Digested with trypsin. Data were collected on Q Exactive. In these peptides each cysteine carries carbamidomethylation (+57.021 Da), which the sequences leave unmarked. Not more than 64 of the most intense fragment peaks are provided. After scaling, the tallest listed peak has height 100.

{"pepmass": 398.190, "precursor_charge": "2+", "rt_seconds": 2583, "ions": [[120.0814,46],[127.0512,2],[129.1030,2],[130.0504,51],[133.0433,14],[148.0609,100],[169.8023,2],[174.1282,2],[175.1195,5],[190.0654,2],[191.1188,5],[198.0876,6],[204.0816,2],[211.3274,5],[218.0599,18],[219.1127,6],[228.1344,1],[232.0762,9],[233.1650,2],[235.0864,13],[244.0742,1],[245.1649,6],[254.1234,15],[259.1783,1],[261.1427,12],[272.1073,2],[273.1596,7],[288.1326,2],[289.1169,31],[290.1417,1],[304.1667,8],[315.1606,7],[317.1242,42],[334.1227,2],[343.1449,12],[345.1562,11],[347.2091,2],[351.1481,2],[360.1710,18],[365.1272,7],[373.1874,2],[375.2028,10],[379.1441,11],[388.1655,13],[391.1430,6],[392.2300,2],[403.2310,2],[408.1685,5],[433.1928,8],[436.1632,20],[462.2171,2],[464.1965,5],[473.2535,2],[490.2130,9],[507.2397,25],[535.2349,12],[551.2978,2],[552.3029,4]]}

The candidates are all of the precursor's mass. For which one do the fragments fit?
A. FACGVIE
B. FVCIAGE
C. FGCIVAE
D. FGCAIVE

Option A: FACGVIE. b and y ions matched to peaks: 6 for A, 1 for B, 2 for C and 3 for D.

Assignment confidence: 95%
Identified fragments:
120.0814: imm(F)
130.0504: y1-H2O
133.0433: imm(C(cam))
148.0609: y1
190.0654: internal CG-CO
191.1188: a2
204.0816: internal AC-CO
218.0599: internal CG
219.1127: b2
232.0762: internal AC
261.1427: y2
351.1481: a3
379.1441: b3
388.1655: internal ACGV
408.1685: a4
436.1632: b4
507.2397: a5
535.2349: b5